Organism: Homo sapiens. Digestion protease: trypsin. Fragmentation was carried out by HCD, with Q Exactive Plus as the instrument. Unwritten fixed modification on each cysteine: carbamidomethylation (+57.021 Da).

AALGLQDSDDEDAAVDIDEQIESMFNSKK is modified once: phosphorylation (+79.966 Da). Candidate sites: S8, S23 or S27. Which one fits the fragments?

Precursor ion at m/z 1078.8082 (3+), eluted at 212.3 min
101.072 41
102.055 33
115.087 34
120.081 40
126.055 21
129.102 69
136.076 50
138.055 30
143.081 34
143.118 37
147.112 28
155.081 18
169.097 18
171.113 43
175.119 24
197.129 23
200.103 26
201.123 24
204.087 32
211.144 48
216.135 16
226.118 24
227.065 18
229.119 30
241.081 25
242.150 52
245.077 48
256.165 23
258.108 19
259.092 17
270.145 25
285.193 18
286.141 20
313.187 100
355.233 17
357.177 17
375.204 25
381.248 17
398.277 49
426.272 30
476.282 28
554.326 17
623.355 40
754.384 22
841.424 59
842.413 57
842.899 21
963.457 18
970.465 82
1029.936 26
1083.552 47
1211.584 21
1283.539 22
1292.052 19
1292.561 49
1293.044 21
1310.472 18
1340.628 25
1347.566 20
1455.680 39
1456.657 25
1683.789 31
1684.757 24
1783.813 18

Placement on S8 fits y7 at 841.424, y8 at 970.465 and y9 at 1083.552; placement on S23 does not. There is a fit between y7 at 841.424, y8 at 970.465 and y9 at 1083.552 and S8, and none between y7 at 841.424, y8 at 970.465 and y9 at 1083.552 and S27. The modification is assigned to S8: AALGLQDS[+79.9663]DDEDAAVDIDEQIESMFNSKK.

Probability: 0.99
Ion assignments: y1 147.112, y4 476.282, y5 623.355, y6 754.384, y7 841.424, y8 970.465, y9 1083.552, y12 1455.680, y14 1683.789, y22^2 1283.539, b2 143.081, b3 256.165, b4 313.187, b5 426.272, b6 554.326, b12 1310.472, y1-H2O 129.102, y23-H3PO4^2 1292.052, a2 115.087, a4 285.193, a5 398.277, internal-ALG 242.150, internal-DAA 258.108, internal-AVD 286.141, internal-ALGL 355.233, internal-LQD 357.177, immonium Q 101.072, immonium E 102.055, immonium F 120.081, y23-H3PO4^2 iso1 1292.561